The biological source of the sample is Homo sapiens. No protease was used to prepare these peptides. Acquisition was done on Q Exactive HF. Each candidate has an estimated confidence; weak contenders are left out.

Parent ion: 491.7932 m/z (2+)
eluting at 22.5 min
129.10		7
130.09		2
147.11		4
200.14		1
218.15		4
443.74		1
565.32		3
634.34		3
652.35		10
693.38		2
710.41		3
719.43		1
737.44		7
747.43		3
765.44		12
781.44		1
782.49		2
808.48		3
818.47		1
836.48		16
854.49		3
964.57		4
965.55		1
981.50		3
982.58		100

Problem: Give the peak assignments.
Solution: {"prec": 982.58, "b8": 836.48, "b7": 765.44, "b6": 652.35, "y1-18": 129.10, "a7": 737.44, "y2": 218.15, "y1": 147.11, "b5": 565.32, "b7-18": 747.43, "a8": 808.48, "b6-18": 634.34, "y1-17": 130.09, "y7-17": 781.44, "b8-18": 818.47, "y2-18": 200.14}

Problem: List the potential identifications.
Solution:
- ALRSHSLAK 99%

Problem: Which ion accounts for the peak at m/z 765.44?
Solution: The peak at m/z 765.44 is the ion b7, which here means the first 7 residues (ALRSHSL), charge 1+.